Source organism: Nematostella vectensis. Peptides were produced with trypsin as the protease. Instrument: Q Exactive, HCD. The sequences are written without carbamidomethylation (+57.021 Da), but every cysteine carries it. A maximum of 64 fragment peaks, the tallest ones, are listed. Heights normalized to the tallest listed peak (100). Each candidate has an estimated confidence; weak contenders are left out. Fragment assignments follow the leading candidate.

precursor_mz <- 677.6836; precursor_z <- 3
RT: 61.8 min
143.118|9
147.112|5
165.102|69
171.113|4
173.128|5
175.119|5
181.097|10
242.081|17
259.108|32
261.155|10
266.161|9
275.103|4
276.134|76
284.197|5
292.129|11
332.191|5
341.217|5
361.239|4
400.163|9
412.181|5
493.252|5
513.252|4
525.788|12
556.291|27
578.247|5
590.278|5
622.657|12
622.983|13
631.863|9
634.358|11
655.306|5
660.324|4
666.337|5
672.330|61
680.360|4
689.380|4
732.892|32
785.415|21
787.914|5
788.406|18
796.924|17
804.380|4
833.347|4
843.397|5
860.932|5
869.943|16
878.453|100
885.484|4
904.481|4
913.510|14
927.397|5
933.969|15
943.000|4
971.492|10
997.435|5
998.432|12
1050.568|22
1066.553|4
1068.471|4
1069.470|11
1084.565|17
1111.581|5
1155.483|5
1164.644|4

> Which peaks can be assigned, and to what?
y1 at 147.112, y2 at 261.155, y3 at 332.191, y6 at 672.330, y7 at 785.415, y8 at 913.510, y9 at 1050.568, y9++ at 525.788, y11++ at 631.863, y12++ at 689.380, y13++ at 732.892, y14++ at 796.924, y15++ at 878.453, b2 at 276.134, b11++ at 680.360, y6-NH3 at 655.306, y14-H2O++ at 787.914, y14-NH3++ at 788.406, y15-NH3++ at 869.943, b2-NH3 at 259.108, int HK at 266.161, int QY at 292.129, int PNEA at 412.181

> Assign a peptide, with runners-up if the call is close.
FQYQSDVIHKIPNEANK (99%)